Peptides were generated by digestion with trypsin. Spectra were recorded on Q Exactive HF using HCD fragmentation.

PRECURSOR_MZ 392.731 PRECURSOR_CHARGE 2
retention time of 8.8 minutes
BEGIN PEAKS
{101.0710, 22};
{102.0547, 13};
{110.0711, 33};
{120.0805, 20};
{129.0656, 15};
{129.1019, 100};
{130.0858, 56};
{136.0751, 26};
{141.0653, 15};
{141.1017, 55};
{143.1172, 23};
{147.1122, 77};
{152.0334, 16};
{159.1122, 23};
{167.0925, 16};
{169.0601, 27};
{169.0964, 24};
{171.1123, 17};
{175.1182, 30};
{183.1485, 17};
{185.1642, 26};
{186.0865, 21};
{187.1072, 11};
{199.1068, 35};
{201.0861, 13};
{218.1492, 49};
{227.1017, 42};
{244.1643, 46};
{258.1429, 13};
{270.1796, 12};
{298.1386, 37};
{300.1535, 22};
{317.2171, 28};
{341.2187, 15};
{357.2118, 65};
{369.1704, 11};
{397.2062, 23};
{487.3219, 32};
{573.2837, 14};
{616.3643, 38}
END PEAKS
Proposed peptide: APEAVVAK, firm, 99%
Modifications: none | Theoretical neutral mass: 783.4491 Da | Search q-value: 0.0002 | Observed mass: 783.447 Da | Order not shown by the fragments: A4-V5
Fragment matches: 129.1019: y1-H2O; 147.1122: y1; 357.2118: y7++; 130.0858: y1-NH3; 141.1017: a2; 218.1492: y2; 244.1643: y5++; 227.1017: int PE; 616.3643: y6; 298.1386: b3; 199.1068: int PE-CO; 487.3219: y5; 317.2171: y3; 169.0964: b2; 397.2062: int PEAV; 143.1172: int AV-CO; 300.1535: int EAV; 171.1123: int AV; 341.2187: int AVVA; 201.0861: int EA; 102.0547: imm. E; 270.1796: int AVV